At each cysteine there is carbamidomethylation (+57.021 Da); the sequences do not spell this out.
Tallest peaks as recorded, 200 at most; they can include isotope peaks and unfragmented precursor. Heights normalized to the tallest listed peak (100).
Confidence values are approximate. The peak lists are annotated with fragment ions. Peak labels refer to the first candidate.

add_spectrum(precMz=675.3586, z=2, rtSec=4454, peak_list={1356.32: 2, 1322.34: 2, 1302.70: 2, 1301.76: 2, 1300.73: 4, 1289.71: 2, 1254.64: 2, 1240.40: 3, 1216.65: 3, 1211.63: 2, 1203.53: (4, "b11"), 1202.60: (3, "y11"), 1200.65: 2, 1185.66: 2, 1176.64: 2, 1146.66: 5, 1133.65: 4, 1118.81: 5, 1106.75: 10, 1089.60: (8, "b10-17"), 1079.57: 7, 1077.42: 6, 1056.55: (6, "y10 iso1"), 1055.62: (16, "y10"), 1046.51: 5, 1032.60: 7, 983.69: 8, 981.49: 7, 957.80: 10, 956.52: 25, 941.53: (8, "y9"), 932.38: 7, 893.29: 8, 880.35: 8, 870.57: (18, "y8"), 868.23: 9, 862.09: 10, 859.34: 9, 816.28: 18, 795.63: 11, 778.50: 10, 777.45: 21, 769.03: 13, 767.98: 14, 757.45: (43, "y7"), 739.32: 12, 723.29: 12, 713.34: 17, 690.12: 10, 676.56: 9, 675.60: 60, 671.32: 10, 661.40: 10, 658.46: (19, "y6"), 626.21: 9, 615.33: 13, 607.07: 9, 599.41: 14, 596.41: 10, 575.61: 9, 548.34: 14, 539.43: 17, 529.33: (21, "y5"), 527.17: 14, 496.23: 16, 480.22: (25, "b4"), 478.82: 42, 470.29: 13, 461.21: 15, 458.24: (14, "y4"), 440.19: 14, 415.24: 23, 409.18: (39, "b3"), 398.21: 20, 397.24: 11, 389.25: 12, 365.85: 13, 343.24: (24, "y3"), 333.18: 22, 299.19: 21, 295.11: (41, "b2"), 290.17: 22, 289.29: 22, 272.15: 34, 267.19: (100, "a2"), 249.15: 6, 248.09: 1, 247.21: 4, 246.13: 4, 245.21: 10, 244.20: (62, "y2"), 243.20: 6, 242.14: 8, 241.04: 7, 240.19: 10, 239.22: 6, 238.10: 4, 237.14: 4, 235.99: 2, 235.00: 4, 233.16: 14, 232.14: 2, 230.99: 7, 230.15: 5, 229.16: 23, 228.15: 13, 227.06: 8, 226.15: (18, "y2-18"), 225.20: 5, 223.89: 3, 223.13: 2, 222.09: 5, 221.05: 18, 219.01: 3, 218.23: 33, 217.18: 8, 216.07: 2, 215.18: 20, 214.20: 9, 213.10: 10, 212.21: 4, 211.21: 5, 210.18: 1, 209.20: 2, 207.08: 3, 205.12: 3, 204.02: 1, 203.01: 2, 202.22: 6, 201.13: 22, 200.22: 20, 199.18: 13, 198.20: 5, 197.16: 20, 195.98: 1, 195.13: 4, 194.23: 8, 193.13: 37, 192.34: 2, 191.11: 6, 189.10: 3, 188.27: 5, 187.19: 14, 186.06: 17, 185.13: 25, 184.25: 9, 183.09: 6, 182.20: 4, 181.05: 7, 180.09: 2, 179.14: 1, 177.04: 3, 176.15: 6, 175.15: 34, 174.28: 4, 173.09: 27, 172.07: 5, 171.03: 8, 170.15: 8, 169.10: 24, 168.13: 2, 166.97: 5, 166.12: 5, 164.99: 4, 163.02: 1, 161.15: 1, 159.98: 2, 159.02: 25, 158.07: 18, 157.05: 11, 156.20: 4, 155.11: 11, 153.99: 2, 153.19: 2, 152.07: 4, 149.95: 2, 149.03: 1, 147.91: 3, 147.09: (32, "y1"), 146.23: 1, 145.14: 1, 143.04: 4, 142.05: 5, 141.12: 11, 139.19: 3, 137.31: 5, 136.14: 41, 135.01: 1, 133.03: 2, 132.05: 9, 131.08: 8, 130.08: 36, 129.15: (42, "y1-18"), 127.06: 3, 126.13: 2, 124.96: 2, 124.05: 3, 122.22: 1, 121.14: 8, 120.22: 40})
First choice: FFNAIVEADVPK (99%)
Modified residues: none
Elemental formula: C64H96N14O18
Matched intensity: 24%
Backbone bonds with an ion: 11 of 11
Source protein: Propionyl-CoA carboxylase beta chain (MSMEG_6391, A0R616)
Organism: Mycolicibacterium smegmatis

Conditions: Species of origin: Mycolicibacterium smegmatis. Sample conditions: material: whole cells; medium: Middlebrook 7H9; time: mid-exponential phase (OD600 0.8); genotype: wild type. Proteins were digested with trypsin. The experiment used Orbitrap Fusion as its mass spectrometer. Fragment m/z values are accurate only to about 0.5.